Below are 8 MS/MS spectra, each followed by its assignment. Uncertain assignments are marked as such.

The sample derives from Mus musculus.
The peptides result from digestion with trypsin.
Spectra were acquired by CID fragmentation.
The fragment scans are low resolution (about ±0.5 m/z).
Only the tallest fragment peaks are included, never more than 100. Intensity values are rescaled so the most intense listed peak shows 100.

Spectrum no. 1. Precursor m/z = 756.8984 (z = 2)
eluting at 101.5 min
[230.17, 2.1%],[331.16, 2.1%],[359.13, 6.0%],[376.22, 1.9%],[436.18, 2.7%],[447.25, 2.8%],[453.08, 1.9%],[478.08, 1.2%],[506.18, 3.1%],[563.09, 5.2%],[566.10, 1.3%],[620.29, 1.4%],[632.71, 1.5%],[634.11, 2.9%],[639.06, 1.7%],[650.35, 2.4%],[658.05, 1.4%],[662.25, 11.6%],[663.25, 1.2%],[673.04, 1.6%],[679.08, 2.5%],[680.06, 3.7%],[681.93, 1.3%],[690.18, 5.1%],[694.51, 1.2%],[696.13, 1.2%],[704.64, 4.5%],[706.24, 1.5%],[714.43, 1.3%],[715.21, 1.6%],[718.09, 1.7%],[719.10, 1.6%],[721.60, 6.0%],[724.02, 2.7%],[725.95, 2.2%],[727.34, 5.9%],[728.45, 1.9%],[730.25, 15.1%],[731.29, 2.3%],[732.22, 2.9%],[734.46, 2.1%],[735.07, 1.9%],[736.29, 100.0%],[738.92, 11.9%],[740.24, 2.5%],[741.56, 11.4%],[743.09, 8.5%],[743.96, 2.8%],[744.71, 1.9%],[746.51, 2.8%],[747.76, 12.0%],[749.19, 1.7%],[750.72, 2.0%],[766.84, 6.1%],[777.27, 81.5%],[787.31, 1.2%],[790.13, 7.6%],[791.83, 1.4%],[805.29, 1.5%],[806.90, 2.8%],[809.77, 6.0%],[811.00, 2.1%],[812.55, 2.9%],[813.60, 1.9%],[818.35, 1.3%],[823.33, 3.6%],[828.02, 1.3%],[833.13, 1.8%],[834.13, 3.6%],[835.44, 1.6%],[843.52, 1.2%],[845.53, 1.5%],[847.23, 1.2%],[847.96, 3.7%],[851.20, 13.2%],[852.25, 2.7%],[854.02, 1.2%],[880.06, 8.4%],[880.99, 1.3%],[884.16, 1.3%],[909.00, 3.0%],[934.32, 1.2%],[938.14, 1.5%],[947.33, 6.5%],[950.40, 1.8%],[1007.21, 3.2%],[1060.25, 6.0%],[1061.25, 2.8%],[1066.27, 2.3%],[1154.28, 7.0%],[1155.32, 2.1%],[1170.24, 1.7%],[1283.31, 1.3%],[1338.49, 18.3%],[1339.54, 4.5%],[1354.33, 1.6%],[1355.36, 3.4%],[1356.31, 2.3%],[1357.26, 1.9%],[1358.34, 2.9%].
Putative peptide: [TMT6plex]-EFGVN[Deamidated]GLIYDR
Confidence: very strong
Other contenders: none close
Intensity explained: 56% | Species: Mus musculus | Order not shown by the fragments: Y9-D10
Assigned peaks:
359.13 b1
506.18 b2
563.09 b3
634.11 a4
662.25 b4
663.25 b4 isotope
679.08 y5
736.29 y6
747.76 precursor-H2O++
777.27 b5
851.20 y7
852.25 y7 isotope
947.33 b7
1007.21 y9
1060.25 b8
1061.25 b8 isotope
1154.28 y10
1155.32 y10 isotope
1338.49 b10
1339.54 b10 isotope

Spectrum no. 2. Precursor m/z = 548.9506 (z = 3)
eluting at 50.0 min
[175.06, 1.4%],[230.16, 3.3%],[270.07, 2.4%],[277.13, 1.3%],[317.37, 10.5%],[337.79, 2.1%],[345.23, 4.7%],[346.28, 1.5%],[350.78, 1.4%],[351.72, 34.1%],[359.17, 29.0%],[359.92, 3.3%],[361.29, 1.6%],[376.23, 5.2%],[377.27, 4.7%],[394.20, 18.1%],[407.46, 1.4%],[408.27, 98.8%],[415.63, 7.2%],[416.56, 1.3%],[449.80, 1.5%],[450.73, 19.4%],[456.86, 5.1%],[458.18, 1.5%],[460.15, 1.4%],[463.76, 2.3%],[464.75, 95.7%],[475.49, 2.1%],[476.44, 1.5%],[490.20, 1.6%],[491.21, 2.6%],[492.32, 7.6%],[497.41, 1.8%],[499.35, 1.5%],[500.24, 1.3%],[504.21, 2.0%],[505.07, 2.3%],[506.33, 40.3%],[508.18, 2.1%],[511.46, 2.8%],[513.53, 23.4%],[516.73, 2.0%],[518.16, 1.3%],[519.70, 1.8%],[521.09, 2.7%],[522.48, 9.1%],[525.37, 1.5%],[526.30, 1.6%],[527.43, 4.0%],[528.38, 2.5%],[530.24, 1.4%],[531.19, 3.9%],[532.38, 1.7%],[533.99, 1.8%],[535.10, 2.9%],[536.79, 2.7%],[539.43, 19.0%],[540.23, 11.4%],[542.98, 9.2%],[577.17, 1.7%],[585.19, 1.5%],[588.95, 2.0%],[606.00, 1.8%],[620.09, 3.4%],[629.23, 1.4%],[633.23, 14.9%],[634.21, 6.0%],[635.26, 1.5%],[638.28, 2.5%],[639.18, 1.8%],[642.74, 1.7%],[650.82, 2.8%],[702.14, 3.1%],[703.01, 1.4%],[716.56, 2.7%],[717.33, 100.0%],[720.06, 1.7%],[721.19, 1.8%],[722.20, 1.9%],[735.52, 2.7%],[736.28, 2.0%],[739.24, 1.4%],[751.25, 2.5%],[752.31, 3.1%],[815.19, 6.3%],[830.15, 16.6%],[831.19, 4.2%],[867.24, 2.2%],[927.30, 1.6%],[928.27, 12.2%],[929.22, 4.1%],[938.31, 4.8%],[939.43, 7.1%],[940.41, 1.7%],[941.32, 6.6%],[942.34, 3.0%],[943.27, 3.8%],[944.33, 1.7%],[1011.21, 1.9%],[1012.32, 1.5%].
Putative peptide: [TMT6plex]-N[Deamidated]GHYIIPQMADR
Confidence: very strong
Other contenders: none close
Intensity explained: 59% | Species: Mus musculus | Order not shown by the fragments: G2-Y4, Q8-R12
Assigned peaks:
345.23 b1
351.72 b4++
359.17 y6++
408.27 b5++
415.63 y7++
464.75 b6++
513.53 b7++
542.98 precursor-H2O+++
620.09 y5
650.82 y11++
702.14 b4
703.01 b4 isotope
717.33 y6
815.19 b5
830.15 y7
831.19 y7 isotope
928.27 b6
929.22 b6 isotope
943.27 y8
944.33 y8 isotope

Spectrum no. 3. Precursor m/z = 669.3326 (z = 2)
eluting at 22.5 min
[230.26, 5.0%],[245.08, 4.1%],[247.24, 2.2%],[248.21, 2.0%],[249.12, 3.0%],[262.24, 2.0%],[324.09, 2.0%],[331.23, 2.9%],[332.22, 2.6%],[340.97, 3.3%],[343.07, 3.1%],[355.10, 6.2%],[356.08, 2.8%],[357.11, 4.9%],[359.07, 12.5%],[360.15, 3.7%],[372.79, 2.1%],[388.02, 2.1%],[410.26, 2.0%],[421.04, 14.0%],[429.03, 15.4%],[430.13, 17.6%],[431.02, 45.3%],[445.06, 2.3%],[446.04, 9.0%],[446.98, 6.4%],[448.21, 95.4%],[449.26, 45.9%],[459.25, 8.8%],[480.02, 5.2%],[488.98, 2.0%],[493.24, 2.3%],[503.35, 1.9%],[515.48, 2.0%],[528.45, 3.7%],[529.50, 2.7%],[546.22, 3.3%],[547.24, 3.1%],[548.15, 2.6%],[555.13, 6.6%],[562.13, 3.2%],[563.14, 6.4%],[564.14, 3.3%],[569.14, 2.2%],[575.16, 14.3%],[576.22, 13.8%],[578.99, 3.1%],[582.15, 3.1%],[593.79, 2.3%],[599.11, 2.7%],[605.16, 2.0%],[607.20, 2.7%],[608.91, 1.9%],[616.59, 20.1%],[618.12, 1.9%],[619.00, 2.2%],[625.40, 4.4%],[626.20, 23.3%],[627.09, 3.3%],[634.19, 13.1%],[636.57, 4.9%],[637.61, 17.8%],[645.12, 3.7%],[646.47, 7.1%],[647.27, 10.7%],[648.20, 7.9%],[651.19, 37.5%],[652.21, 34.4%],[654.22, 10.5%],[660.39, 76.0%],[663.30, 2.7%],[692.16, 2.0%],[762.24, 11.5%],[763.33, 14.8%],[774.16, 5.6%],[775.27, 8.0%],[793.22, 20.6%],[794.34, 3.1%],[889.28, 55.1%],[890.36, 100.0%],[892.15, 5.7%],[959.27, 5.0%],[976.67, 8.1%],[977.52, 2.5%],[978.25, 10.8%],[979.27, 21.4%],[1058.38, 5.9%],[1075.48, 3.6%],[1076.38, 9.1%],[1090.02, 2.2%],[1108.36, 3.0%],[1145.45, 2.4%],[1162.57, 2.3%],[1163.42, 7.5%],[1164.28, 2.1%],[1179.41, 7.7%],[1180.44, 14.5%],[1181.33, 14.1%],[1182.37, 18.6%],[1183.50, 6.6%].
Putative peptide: [TMT6plex]-ESEAQDSVSR isolated at M+1
Confidence: strong
Other contenders: [TMT6plex]-ESEAQ[Deamidated]DSVSR (very weak)
Intensity explained: 25% | Species: Mus musculus | Order not shown by the fragments: A4-Q5, S7-V8
Assigned peaks (top candidate):
245.08 y2-NH3
343.07 y3-H2O
359.07 b1
360.15 b1 isotope
430.13 y4-H2O
446.04 b2
448.21 y4
546.22 y5-NH3
563.14 y5
575.16 b3
762.24 y7
889.28 b6
959.27 b7-NH3
978.25 y9
1058.38 b8-NH3
1075.48 b8
1145.45 b9-NH3
1162.57 b9

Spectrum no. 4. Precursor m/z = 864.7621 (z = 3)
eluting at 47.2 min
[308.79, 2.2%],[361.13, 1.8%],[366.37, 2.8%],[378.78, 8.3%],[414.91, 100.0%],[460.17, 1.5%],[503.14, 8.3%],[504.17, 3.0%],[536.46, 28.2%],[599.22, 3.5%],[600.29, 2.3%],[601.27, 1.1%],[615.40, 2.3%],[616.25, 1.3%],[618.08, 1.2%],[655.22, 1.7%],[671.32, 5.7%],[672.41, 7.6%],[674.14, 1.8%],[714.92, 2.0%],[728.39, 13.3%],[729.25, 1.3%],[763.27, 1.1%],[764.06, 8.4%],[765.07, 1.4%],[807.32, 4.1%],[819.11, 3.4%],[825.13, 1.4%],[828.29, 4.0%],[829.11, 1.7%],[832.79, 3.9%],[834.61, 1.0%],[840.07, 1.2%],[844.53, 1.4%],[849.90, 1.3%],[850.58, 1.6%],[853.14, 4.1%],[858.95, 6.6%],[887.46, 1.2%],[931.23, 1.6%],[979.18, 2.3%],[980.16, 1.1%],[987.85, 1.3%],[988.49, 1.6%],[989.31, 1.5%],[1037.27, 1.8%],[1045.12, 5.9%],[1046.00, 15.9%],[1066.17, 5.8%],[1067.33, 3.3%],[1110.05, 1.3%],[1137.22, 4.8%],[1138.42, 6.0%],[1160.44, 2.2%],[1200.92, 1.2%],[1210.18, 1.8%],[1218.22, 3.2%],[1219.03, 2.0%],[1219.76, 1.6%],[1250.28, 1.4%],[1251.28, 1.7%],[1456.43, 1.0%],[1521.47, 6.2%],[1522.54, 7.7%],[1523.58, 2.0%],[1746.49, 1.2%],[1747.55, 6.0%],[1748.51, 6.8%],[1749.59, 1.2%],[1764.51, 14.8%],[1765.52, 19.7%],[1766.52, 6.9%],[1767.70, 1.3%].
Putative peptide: [TMT6plex]-MVRPN[Deamidated]QDGTLIASC[Carbamidomethyl]SNDQTVR
Confidence: very strong
Other contenders: none close
Intensity explained: 66% | Species: Mus musculus | Order not shown by the fragments: M1-R3, P4-N5, Q6-D7, G8-I11, N16-D17, Q18-R21
Assigned peaks:
308.79 b3++
366.37 y6++
414.91 b5++
503.14 y4
504.17 y4 isotope
536.46 b7++
599.22 b3-NH3
728.39 b11++
764.06 b12++
807.32 b13++
819.11 y7
828.29 b5
829.11 b5 isotope
979.18 y8
980.16 y8 isotope
1045.12 b17++
1066.17 y9
1067.33 y9 isotope
1137.22 y10
1521.47 y14
1747.55 y16-NH3
1748.51 y16-NH3 isotope
1764.51 y16
1765.52 y16 isotope

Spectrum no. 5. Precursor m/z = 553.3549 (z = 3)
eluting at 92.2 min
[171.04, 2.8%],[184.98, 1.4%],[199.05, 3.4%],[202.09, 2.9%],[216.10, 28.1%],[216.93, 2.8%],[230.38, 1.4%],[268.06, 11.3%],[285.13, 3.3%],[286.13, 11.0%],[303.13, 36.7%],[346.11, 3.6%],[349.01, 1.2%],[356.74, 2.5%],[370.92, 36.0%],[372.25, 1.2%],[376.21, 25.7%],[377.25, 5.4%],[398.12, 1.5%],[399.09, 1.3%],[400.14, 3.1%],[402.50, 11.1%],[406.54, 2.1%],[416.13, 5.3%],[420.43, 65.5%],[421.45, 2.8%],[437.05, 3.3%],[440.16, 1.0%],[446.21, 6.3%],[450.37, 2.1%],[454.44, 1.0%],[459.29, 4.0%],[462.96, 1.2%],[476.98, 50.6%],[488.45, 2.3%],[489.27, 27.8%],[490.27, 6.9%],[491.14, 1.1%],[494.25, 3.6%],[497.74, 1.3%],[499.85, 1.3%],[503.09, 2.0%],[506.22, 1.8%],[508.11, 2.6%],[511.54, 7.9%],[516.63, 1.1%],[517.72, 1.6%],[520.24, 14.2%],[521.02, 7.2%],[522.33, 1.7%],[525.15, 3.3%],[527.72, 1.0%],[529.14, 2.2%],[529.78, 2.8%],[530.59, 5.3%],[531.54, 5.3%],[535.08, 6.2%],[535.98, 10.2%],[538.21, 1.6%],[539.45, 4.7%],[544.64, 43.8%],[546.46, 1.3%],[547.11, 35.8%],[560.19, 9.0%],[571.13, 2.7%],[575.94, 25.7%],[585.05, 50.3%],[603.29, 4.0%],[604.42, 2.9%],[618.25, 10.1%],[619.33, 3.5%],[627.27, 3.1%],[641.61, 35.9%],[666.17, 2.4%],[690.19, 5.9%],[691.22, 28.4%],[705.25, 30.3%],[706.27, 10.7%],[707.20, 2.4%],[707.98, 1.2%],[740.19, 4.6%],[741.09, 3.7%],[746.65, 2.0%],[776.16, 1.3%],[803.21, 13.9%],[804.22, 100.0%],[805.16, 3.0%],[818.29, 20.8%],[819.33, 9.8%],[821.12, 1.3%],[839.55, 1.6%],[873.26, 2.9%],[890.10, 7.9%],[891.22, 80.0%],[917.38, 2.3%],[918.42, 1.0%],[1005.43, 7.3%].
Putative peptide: [TMT6plex]-IFLHVLSELK[TMT6plex] isolated at M+1
Confidence: very strong
Other contenders: none close
Intensity explained: 45% | Species: Mus musculus | Order not shown by the fragments: I1-L3
Assigned peaks:
370.92 b4++
376.21 y1
377.25 y1 isotope
420.43 b5++
459.29 y6++
476.98 b6++
489.27 y2
520.24 b7++
547.11 precursor-H2O+++
575.94 b8-H2O++ or y8-NH3++
585.05 b8++
603.29 b3
618.25 y3
619.33 y3 isotope
641.61 b9++
705.25 y4
706.27 y4 isotope
740.19 b4
818.29 y5
819.33 y5 isotope
917.38 y6
918.42 y6 isotope

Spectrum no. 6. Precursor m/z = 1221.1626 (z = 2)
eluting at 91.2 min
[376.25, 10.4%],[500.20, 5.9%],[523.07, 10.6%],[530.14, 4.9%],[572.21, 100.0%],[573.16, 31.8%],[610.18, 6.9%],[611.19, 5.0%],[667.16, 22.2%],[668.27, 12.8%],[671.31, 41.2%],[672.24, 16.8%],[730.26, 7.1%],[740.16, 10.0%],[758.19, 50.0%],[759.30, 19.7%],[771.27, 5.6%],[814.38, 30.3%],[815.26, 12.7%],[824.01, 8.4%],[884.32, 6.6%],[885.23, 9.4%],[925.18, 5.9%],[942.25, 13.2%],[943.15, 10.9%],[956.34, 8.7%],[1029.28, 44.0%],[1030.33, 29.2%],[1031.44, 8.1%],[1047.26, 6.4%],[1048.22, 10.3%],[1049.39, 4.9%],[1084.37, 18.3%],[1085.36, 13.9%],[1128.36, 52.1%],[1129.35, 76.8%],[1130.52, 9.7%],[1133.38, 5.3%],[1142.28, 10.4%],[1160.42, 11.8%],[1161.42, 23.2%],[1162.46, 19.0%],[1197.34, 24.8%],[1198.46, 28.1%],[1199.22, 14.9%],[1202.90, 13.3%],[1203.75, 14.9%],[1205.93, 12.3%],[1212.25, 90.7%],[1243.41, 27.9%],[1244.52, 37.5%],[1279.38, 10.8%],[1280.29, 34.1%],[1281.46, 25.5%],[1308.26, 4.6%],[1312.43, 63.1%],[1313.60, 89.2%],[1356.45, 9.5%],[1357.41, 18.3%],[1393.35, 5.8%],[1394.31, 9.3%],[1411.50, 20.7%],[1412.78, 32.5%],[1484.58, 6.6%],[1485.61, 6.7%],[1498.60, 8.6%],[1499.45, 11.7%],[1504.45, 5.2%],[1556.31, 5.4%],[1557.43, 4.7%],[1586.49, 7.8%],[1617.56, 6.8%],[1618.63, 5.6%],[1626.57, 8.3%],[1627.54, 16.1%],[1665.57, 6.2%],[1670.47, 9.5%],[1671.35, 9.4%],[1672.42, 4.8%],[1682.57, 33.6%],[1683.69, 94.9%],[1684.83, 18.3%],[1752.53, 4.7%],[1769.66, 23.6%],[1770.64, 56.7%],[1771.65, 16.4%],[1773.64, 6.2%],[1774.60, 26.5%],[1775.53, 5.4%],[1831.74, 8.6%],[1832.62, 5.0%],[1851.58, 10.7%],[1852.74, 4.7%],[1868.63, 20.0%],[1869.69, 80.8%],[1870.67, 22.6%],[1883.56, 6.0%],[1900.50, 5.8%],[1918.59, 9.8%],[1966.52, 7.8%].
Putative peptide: [TMT6plex]-LGGDVSPTQIDVSQFGSFK[TMT6plex] isolated at M+1
Confidence: strong
Other contenders: none close
Intensity explained: 46% | Species: Mus musculus | Order not shown by the fragments: L1-D4, P7-T8, F18-K19
Assigned peaks:
523.07 y2
572.21 b4
573.16 b4 isotope
610.18 y3
667.16 y4
668.27 y4 isotope
671.31 b5
672.24 b5 isotope
730.26 a6
740.16 b6-H2O
758.19 b6
759.30 b6 isotope
814.38 y5
815.26 y5 isotope
885.23 y14++
925.18 y6-NH3
942.25 y6
956.34 b8
1029.28 y7
1030.33 y7 isotope
1084.37 b9
1085.36 b9 isotope
1128.36 y8
1197.34 b10
1212.25 precursor-NH3++
1243.41 y9
1312.43 b11
1356.45 y10
1411.50 b12
1484.58 y11
1485.61 y11 isotope
1498.60 b13
1626.57 b14
1665.57 y13-NH3
1682.57 y13
1769.66 y14
1773.64 b15
1868.63 y15

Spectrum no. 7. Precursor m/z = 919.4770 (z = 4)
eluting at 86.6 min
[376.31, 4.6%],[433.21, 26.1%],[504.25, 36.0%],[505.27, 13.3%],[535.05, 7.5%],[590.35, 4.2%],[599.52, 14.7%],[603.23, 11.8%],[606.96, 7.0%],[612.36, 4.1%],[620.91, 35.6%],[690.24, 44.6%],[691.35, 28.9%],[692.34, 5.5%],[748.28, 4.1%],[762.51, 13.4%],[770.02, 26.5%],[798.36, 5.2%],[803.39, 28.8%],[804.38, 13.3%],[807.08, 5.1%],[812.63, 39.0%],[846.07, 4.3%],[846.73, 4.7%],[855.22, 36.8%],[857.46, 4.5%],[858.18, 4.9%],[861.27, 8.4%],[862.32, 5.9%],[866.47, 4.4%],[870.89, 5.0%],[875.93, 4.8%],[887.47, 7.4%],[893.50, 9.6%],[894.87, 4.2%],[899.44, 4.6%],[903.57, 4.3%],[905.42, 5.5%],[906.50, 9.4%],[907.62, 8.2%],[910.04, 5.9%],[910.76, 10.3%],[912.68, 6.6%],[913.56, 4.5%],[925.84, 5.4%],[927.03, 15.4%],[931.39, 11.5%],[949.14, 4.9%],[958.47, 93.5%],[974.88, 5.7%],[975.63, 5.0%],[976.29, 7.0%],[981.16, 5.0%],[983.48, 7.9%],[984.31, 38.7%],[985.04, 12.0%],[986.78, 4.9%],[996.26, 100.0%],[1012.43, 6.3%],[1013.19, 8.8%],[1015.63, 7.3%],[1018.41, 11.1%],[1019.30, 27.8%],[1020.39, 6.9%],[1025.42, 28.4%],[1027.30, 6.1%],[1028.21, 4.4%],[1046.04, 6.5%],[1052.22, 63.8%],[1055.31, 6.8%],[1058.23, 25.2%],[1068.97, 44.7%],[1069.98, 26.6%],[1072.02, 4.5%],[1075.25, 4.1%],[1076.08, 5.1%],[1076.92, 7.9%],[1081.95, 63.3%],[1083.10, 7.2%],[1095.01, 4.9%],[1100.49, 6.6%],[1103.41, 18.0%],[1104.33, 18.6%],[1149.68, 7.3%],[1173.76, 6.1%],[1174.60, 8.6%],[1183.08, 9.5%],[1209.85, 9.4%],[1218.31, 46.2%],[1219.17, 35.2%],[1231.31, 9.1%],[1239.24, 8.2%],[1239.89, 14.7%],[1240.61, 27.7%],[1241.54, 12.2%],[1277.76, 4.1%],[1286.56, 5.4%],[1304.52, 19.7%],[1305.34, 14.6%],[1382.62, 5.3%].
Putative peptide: [TMT6plex]-FSAVQVLEHPWVNDDGLPEN[Deamidated]EHQLSVAGK[TMT6plex]
Confidence: moderate
Other contenders: [TMT6plex]-FSAVQVLEHPWVN[Deamidated]DDGLPENEHQLSVAGK[TMT6plex] (very weak)
Assigned peaks (top candidate):
376.31 y1
433.21 y2
504.25 y3
505.27 y3 isotope
599.52 y9++
603.23 y4
620.91 b9++
690.24 y5
762.51 b11++ or b5
770.02 y12++
803.39 y6
804.38 y6 isotope
812.63 y20+++
855.22 y14++
861.27 b6
862.32 b6 isotope
931.39 y7
958.47 b23+++
984.31 b15++
1012.43 b16++
1068.97 b17++
1081.95 b27+++
1103.41 b8
1218.31 y20++
1239.89 b20++
1240.61 b9
1241.54 b9 isotope
1286.56 y21++
1304.52 b21++

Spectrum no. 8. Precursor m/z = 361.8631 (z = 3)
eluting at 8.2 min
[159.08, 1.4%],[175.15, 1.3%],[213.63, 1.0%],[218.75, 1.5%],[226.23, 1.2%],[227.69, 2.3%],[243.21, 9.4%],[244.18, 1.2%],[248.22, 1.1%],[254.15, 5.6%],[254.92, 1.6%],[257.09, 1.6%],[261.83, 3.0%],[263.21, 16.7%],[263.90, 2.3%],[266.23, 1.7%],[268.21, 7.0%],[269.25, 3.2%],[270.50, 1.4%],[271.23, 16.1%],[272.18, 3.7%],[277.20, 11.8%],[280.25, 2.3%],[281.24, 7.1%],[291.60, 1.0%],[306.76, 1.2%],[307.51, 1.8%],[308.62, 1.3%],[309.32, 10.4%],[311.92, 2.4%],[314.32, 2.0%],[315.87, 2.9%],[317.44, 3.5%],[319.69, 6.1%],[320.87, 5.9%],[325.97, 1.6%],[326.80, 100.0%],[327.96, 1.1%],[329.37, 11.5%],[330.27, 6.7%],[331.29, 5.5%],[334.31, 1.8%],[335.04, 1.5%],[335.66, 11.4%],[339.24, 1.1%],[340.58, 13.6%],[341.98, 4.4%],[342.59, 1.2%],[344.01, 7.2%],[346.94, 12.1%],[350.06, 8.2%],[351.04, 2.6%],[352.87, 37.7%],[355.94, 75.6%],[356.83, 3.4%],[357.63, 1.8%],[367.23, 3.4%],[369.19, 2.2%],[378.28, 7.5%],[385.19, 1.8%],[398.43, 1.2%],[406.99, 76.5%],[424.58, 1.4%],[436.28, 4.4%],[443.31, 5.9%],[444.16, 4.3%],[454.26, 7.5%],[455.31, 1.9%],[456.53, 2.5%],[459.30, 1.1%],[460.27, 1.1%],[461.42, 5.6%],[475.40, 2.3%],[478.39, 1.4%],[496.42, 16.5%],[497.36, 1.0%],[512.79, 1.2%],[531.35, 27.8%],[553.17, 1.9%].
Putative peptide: [TMT6plex]-HSVSN[Deamidated]GPR
Confidence: strong
Other contenders: none close
Intensity explained: 34% | Species: Mus musculus | Order not shown by the fragments: S4-N5, P7-R8
Assigned peaks:
277.20 b3++
329.37 y3
355.94 precursor-H2O+++
367.23 b1
406.99 b6++
454.26 b2
455.31 b2 isotope
531.35 y5